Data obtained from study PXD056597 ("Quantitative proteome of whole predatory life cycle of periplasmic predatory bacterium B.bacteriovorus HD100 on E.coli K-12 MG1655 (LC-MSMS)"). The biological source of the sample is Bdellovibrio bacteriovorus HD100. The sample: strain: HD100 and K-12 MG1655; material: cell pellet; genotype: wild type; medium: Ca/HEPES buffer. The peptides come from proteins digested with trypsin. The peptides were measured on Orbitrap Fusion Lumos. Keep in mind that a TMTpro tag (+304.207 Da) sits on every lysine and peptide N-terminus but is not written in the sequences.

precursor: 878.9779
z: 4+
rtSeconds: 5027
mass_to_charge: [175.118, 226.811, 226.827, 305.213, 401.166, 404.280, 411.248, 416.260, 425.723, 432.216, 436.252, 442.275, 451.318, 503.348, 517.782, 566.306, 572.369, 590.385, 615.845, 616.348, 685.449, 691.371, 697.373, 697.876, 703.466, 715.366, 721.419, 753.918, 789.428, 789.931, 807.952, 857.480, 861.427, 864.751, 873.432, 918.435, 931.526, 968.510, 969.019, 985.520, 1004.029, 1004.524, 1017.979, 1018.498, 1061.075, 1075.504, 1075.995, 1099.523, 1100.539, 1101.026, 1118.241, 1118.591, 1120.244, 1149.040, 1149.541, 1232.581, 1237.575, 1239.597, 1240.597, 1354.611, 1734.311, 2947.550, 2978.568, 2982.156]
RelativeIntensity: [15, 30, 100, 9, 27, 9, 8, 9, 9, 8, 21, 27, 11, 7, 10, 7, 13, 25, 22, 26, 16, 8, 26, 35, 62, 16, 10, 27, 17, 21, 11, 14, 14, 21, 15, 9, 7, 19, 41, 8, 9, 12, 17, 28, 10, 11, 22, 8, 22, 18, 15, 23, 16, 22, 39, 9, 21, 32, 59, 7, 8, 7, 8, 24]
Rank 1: MREEIAPVYLAPEYKEVISEDIGPR
Confidence in the match: 0.90
Mods: only the fixed ones
Chemical formula: C146[13C]14H256N34[15N]4O47S
Calculated monoisotopic mass: 3511.8882 Da
Error: -1.6 ppm
Explained intensity: 29%
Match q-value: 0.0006
Species: Bdellovibrio bacteriovorus
Ion assignments: {"y1": 175.118, "intact tag": 305.213, "b4^2": 425.723, "b1": 436.252, "y4": 442.275, "b6^2": 517.782, "b7^2": 566.306, "b8^2": 615.845, "b8^2+i": 616.348, "b9^2": 697.373, "b9^2+i": 697.876, "b10^2": 753.918, "b11^2": 789.428, "b11^2+i": 789.931, "y14^2": 968.510, "y14^2+i": 969.019, "y9": 985.520, "y15^2": 1004.029, "y15^2+i": 1004.524}